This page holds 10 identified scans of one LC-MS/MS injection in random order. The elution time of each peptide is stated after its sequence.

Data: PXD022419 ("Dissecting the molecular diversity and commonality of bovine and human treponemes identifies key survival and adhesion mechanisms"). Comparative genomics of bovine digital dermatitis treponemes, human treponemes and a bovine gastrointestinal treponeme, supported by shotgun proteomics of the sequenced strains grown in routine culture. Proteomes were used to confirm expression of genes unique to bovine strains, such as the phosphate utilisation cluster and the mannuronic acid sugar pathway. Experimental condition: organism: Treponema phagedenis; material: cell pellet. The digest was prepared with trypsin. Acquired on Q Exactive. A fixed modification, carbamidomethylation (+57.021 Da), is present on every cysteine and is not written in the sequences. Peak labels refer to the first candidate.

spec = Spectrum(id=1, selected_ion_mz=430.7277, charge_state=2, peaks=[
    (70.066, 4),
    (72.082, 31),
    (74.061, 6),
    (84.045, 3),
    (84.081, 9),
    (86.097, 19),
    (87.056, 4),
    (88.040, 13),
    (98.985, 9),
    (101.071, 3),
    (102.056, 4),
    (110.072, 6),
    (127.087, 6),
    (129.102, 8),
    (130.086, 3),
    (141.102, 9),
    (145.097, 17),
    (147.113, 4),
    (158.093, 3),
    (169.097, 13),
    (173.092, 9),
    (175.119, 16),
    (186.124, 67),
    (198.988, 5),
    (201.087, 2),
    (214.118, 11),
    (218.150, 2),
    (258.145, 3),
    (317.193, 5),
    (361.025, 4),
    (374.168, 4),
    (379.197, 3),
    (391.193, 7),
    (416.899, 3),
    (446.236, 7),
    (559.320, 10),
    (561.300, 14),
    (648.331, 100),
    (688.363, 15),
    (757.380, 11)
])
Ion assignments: {"y1 +R": 175.119, "y3 +AA": 317.193, "y4 +E": 446.236, "y5 +L": 559.320, "y6 +E": 688.363, "b2 +TA": 173.092, "y1-NH3": 158.093, "a1": 74.061, "a2": 145.097, "immonium E-H2O": 84.045, "immonium L/I": 86.097, "immonium E": 102.056}
Call: TAELEAAR - 0.99
tR = 21.5 min

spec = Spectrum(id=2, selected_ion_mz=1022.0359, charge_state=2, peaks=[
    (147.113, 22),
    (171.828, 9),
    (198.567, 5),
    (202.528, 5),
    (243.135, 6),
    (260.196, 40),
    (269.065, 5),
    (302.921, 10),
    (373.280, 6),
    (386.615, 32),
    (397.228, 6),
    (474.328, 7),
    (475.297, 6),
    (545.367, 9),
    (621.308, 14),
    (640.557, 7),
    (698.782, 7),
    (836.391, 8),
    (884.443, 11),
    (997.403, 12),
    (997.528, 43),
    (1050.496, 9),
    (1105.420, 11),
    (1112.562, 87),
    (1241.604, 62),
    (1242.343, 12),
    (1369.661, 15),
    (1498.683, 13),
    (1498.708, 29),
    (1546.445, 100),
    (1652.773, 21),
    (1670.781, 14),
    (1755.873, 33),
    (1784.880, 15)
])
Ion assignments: {"y1 +K": 147.113, "y2 +L": 260.196, "y3 +I": 373.280, "y4 +T": 474.328, "y5 +A": 545.367, "b2 +IE": 243.135, "b7": 884.443, "b8 +I": 997.528, "b9 +D": 1112.562, "b10 +E": 1241.604, "b10++": 621.308, "b11 +Q": 1369.661, "b12 +E": 1498.708, "b14 +AT": 1670.781, "b14-H2O": 1652.773}
Call: IEELRENIDEQEATILK - 0.99
tR = 49.4 min

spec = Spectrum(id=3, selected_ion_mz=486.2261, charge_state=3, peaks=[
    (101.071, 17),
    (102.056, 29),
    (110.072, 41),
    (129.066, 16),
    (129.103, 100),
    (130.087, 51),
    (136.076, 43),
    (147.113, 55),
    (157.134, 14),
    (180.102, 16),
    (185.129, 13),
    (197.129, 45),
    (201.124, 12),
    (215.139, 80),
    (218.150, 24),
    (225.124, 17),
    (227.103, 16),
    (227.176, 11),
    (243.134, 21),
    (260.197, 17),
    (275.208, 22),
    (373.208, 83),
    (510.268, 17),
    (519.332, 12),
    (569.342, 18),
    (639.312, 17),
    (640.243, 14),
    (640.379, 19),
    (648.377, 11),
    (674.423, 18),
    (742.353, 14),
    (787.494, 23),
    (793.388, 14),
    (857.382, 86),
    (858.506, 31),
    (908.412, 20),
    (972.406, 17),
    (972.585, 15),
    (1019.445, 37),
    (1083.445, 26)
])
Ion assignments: {"y1 +K": 147.113, "y3 +PE": 373.208, "y4 +H": 510.268, "y5 +E": 639.312, "y7 +AM[Oxidation]": 857.382, "y8 +D": 972.406, "b2 +EL": 243.134, "y1-H2O": 129.103, "y1-NH3": 130.087, "y7-CH4SO": 793.388, "y8-CH4SO": 908.412, "y9-H2O": 1083.445, "b2-H2O": 225.124, "a1": 102.056, "a2": 215.139, "PE internal": 227.103, "LL internal": 227.176, "immonium H": 110.072}
Call: ELLEDAM[Oxidation]EHPEK - 0.99
tR = 29.5 min

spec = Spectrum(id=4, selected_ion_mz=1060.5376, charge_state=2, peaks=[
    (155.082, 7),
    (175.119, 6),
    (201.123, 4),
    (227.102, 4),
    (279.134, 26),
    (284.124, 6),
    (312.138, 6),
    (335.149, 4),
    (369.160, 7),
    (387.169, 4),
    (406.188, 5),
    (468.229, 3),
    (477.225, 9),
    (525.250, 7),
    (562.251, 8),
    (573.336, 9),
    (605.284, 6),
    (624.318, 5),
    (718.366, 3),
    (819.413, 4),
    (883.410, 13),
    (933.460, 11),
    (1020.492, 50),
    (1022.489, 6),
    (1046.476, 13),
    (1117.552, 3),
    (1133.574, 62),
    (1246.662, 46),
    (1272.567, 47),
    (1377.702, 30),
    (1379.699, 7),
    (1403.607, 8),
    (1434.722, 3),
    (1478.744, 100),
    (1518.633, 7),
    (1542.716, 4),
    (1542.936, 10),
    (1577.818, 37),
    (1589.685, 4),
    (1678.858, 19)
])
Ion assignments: {"y1 +R": 175.119, "y2 +C": 335.149, "y3 +A": 406.188, "y4 +A": 477.225, "y5 +Q": 605.284, "y6 +L": 718.366, "y7 +T": 819.413, "y8 +N": 933.460, "y9 +S": 1020.492, "y10 +L": 1133.574, "y11 +L": 1246.662, "y12 +M": 1377.702, "y13 +T": 1478.744, "y14 +V": 1577.818, "y15 +T": 1678.858, "b6-H2O": 525.250, "b7-H2O": 624.318, "GP internal": 155.082, "TV internal": 201.123, "GPMT internal": 387.169}
Call: GVGPMTVTMLLSNTLQAACR - 0.99
tR = 80.7 min

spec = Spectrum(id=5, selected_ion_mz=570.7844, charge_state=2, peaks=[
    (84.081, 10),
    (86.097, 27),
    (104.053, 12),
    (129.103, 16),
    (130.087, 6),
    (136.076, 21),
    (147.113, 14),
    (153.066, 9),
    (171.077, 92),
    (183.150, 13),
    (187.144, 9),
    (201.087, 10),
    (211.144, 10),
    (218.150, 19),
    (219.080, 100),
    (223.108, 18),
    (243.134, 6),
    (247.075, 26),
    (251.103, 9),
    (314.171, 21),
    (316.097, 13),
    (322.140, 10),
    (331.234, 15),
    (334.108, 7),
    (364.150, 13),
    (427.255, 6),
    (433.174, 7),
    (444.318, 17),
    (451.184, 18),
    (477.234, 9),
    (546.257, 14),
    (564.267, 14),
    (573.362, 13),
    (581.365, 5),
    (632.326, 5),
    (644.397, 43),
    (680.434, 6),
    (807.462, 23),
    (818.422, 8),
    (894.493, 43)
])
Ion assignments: {"y1 +K": 147.113, "y2 +A": 218.150, "y3 +L": 331.234, "y4 +L": 444.318, "y5 +E": 573.362, "y6 +A": 644.397, "y7 +Y": 807.462, "y8 +S": 894.493, "b2 +DM": 247.075, "b3 +S": 334.108, "y1-H2O": 129.103, "y1-NH3": 130.087, "b3-H2O": 316.097, "a2": 219.080, "AE internal": 201.087, "SY-CO internal": 223.108, "EL internal": 243.134, "SY internal": 251.103, "AEL internal": 314.171, "SYA internal": 322.140, "YAE internal": 364.150, "AELL internal": 427.255, "SYAE internal": 451.184, "YAEL internal": 477.234, "immonium K-NH3": 84.081, "immonium L/I": 86.097, "immonium M": 104.053, "immonium Y": 136.076}
Call: DMSYAELLAK - 0.99
Further peaks fit a co-eluting peptide: EKLPLVPLSVELENK (3+, m/z 570.00): b5 581.365, y5 632.326, b6 680.434, y7 818.422
tR = 57.6 min

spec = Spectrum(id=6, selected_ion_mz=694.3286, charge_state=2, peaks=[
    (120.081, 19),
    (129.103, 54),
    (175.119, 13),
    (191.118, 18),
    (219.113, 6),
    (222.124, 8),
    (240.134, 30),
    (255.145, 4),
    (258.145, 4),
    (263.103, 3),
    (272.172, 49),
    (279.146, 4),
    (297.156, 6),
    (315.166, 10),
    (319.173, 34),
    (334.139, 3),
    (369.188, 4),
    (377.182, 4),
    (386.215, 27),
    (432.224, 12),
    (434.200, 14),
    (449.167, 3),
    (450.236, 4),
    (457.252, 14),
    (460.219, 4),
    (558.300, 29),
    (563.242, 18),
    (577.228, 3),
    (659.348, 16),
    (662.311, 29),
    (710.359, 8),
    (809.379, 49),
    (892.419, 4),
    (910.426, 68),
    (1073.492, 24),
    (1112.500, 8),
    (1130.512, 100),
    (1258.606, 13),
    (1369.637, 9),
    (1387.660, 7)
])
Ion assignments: {"y1 +R": 175.119, "y3 +SG": 319.173, "y4 +D": 434.200, "y5 +E": 563.242, "y6 +V": 662.311, "y7 +F": 809.379, "y8 +T": 910.426, "y9 +Y": 1073.492, "y10 +G": 1130.512, "y11 +K": 1258.606, "b2 +EK": 258.145, "b3 +G": 315.166, "y8-H2O": 892.419, "y10-H2O": 1112.500, "b2-H2O": 240.134, "b3-H2O": 297.156, "b4-H2O": 460.219, "KGYT internal": 450.236, "immonium F": 120.081}
Call: EKGYTFVEDSGR - 0.99
tR = 31.2 min

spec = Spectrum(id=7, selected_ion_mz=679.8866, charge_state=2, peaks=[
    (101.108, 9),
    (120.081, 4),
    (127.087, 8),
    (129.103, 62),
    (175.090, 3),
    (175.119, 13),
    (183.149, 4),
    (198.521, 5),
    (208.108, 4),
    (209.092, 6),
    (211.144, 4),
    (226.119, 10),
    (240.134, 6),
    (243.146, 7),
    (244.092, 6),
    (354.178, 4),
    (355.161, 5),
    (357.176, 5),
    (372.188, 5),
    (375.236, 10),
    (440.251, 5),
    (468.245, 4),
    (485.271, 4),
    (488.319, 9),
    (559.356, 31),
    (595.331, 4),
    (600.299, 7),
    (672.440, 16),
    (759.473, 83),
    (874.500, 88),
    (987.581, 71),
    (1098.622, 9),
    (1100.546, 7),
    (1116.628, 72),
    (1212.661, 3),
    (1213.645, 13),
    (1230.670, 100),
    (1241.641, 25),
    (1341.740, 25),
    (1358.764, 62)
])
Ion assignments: {"y1 +R": 175.119, "y3 +SI": 375.236, "y4 +L": 488.319, "y5 +A": 559.356, "y6 +I": 672.440, "y7 +S": 759.473, "y8 +D": 874.500, "y9 +L": 987.581, "y10 +E": 1116.628, "y11 +N": 1230.670, "b2 +KN": 243.146, "b3 +E": 372.188, "b4 +L": 485.271, "b5 +D": 600.299, "y10-H2O": 1098.622, "y11-H2O": 1212.661, "y11-NH3": 1213.645, "b2-NH3": 226.119, "b3-H2O": 354.178, "b3-NH3": 355.161, "b4-NH3": 468.245, "a1": 101.108, "precursor": 1358.764, "NE internal": 244.092, "NEL internal": 357.176}
Call: KNELDSIALSIR - 0.99
tR = 49.8 min

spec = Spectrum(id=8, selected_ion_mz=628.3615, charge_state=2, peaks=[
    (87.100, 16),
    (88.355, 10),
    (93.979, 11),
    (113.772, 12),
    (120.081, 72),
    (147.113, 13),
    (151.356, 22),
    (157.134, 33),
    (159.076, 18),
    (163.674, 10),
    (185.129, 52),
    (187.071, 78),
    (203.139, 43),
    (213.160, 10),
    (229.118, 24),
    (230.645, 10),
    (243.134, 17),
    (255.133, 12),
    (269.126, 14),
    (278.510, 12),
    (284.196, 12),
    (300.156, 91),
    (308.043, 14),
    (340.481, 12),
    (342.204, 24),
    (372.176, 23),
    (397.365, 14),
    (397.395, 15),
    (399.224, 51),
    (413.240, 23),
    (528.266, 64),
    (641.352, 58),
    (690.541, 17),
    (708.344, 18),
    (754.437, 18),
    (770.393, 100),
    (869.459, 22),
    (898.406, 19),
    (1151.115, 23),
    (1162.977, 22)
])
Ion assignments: {"y2 +LA": 203.139, "b2 +DA": 187.071, "b3 +L": 300.156, "b4 +V": 399.224, "b5 +E": 528.266, "b6 +I": 641.352, "b7 +E": 770.393, "b8 +V": 869.459, "y2-H2O": 185.129, "a2": 159.076, "LV internal": 213.160, "VE internal": 229.118, "EI internal": 243.134, "ALV internal": 284.196, "LVE internal": 342.204, "EIE internal": 372.176, "ALVE internal": 413.240}
Call: DALVEIEVIALA - 0.99
tR = 94.6 min

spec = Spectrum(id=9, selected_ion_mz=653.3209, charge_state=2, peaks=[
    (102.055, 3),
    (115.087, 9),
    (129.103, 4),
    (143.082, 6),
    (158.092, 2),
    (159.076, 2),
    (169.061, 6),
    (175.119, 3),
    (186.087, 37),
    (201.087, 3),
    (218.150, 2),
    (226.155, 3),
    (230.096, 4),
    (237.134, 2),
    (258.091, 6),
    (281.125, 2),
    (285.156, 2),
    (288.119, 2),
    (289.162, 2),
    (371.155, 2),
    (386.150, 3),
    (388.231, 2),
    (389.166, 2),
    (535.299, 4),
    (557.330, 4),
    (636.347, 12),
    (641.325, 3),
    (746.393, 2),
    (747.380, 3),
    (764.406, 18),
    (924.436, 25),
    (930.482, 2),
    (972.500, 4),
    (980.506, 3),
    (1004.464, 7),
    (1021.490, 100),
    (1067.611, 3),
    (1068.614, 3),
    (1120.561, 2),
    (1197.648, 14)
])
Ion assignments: {"y1 +R": 175.119, "y2 +N": 289.162, "y3 +V": 388.231, "y4 +F": 535.299, "y5 +T": 636.347, "y6 +Q": 764.406, "y7 +C": 924.436, "y8 +P": 1021.490, "y9 +V": 1120.561, "b2 +AN": 186.087, "b3 +V": 285.156, "y6-H2O": 746.393, "y6-NH3": 747.380, "y8-NH3": 1004.464, "b2-NH3": 169.061, "a2": 158.092, "PC-CO internal": 230.096, "PC internal": 258.091, "PCQ internal": 386.150}
Call: ANVPCQTFVNR - 0.99
tR = 34.7 min

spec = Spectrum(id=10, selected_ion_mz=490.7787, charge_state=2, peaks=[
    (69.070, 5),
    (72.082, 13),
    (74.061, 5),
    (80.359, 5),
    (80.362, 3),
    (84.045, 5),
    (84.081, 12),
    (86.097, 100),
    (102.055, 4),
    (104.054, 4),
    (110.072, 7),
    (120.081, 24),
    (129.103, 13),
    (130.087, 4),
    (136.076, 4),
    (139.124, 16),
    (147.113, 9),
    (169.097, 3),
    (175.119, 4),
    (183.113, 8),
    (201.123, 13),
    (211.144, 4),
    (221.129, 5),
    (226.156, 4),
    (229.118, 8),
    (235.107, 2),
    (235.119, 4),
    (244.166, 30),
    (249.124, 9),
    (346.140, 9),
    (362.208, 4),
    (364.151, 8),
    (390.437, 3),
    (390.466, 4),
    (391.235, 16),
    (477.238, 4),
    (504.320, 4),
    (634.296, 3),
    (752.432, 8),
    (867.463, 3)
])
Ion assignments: {"y1 +K": 147.113, "y2 +P": 244.166, "y3 +F": 391.235, "y4 +I": 504.320, "y6 +TF": 752.432, "y7 +D": 867.463, "b2 +ID": 229.118, "b4 +TF": 477.238, "y1-H2O": 129.103, "y1-NH3": 130.087, "y2-H2O": 226.156, "a2": 201.123, "TF-CO internal": 221.129, "TF internal": 249.124, "DTF-H2O internal": 346.140, "TFI internal": 362.208, "DTF internal": 364.151, "immonium T": 74.061, "immonium K-NH3": 84.081, "immonium L/I": 86.097, "immonium F": 120.081}
Call: IDTFIFPK - 0.99
tR = 56.3 min